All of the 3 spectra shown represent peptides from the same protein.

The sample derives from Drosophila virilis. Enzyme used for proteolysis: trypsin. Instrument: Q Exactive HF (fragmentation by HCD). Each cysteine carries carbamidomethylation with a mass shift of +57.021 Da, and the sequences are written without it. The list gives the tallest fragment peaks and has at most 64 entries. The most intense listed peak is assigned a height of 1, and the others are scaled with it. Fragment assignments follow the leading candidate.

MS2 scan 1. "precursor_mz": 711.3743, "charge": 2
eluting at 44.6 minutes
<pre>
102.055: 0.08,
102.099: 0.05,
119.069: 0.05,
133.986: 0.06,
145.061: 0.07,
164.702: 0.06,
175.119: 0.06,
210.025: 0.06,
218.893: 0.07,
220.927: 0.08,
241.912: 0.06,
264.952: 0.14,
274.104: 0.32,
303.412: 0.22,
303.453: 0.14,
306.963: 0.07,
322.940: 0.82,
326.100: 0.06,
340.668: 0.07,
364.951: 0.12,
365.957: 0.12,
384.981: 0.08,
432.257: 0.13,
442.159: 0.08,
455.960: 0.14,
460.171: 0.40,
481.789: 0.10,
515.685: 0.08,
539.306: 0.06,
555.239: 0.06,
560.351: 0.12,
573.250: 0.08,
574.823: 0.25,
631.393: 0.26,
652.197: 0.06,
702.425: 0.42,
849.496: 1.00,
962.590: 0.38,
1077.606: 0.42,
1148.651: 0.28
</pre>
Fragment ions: 102.055 = Imm-E, 145.061 = b2, 175.119 = y1, 274.104 = b3, 432.257 = y3, 442.159 = b5-H2O, 460.171 = b5, 481.789 = y8++, 539.306 = y9++, 555.239 = b6-H2O, 560.351 = y4, 573.250 = b6, 574.823 = y10++, 631.393 = y5, 702.425 = y6, 849.496 = y7, 962.590 = y8, 1077.606 = y9, 1148.651 = y10
Candidates:
- SGEADIFAAKKER, 99%

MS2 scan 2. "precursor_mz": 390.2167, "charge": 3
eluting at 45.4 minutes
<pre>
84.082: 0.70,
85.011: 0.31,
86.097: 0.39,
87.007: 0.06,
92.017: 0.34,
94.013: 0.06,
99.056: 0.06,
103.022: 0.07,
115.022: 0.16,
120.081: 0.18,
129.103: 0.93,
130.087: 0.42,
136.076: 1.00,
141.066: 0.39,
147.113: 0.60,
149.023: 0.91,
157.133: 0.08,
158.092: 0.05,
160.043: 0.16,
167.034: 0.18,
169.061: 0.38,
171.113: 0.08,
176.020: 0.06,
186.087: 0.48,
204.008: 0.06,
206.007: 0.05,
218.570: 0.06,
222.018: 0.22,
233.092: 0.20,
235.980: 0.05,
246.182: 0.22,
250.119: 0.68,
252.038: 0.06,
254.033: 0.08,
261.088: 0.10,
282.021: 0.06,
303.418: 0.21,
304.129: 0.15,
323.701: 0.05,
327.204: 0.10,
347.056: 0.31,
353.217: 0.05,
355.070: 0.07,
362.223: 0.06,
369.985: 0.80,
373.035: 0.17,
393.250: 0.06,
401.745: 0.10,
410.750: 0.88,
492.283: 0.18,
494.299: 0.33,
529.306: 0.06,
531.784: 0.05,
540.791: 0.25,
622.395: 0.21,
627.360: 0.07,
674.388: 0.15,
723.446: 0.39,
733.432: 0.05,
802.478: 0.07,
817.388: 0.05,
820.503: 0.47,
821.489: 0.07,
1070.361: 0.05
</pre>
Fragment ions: 84.082 = Imm-K-NH3, 120.081 = Imm-F, 129.103 = y1-H2O, 130.087 = y1-NH3, 136.076 = Imm-Y, 147.113 = y1, 158.092 = a2, 169.061 = b2-NH3, 186.087 = b2, 246.182 = y2, 327.204 = PTK internal, 353.217 = y6-H2O++, 362.223 = y6++, 393.250 = y3, 401.745 = y7-H2O++, 410.750 = y7++, 492.283 = y8++, 494.299 = y4, 540.791 = y9-NH3++, 622.395 = y5, 674.388 = PTKTFV internal, 723.446 = y6, 802.478 = y7-H2O, 820.503 = y7
Candidates:
- ANYPTKTFVK, 99%

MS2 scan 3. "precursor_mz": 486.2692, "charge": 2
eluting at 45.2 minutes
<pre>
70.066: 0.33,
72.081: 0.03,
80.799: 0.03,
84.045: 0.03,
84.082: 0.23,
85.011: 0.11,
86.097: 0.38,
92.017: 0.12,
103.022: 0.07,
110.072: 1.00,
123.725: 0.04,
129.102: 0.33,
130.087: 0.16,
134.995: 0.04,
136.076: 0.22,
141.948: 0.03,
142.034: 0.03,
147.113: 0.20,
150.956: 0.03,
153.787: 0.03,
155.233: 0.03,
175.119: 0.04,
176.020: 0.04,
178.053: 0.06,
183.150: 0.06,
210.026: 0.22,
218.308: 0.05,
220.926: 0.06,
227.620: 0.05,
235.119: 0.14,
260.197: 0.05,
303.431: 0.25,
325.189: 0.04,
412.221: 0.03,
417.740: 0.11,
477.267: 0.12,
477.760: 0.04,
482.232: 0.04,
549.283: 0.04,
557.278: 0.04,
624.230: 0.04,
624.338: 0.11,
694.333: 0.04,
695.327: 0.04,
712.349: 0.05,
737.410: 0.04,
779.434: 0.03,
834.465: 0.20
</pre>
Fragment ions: 70.066 = Imm-P, 84.082 = Imm-K-NH3, 86.097 = Imm-L/I, 110.072 = Imm-H, 129.102 = y1-H2O, 130.087 = y1-NH3, 136.076 = Imm-Y, 147.113 = y1, 235.119 = b2, 260.197 = y2, 325.189 = PLN internal, 412.221 = PLNS internal, 417.740 = y7++, 477.267 = precursor-H2O++, 477.760 = precursor-NH3++, 549.283 = b5, 624.338 = y5, 694.333 = b6-H2O, 695.327 = b6-NH3, 712.349 = b6, 737.410 = y6, 834.465 = y7
Candidates:
- HPLNSYLK, 99%

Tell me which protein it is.
Large ribosomal subunit protein eL6 (Dvir\GJ24129, B4M101).

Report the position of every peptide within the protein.
HPLNSYLK (20-27), ANYPTKTFVK (86-95), SGEADIFAAKKER (198-210).

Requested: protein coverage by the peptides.
31 of 262 residues; coverage 12%.